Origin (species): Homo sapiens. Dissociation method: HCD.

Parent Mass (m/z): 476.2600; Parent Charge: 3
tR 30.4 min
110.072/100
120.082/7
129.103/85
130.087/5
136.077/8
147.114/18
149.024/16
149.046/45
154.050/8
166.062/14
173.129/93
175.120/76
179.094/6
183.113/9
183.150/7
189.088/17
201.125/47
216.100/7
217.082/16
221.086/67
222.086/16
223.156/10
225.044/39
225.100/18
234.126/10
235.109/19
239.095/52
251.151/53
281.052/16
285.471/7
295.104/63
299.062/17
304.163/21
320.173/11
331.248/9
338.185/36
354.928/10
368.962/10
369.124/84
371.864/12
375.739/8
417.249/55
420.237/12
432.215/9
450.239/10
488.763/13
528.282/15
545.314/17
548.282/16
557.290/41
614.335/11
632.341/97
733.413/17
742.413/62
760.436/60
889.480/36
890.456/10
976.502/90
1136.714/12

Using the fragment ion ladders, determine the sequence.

Charge 3+ and m/z 476.2600 put the neutral mass of the precursor at 1425.758 Da.

y ladder, starting at 19.018 for water plus a proton, read from the C-terminus:
y1 175.120: +156.102 = R
y2 304.163: +129.043 = E
y3 417.249: +113.086 = L/I
y4 545.314: +128.065 = Q
y5 632.341: +87.027 = S
y6 760.436: +128.095 = K
y7 889.480: +129.044 = E
y8 976.502: +87.022 = S
Gap between the last y ion and the whole peptide (MH+): 450.26 = a stretch that the mass alone does not identify

So far the sequence reads [450.26]SEKSQLER, with masses in place of the unread parts. Mass does not tell L from I, so L stands for either.

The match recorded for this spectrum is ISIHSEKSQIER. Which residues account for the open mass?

450.26: ISIH, 450.259 by calculation
Peptide mass: 1425.758 Da (calculated).

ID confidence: almost certain, 99%
Assignments: 110.072 imm. H, 173.129 a2, 175.120 y1, 183.113 b2-H2O, 189.088 internal-SE-CO, 201.125 b2, 216.100 internal-SQ, 217.082 internal-SE, 223.156 internal-IH-CO, 225.100 internal-HS, 251.151 internal-IH, 304.163 y2, 320.173 internal-SIH-H2O, 338.185 internal-SIH, 371.864 y9+++, 417.249 y3, 432.215 internal-SEKS, 488.763 y8++, 528.282 y4-NH3, 545.314 y4, 548.282 y9-H2O++, 557.290 y9++, 614.335 y5-H2O, 632.341 y5, 760.436 y6, 889.480 y7, 976.502 y8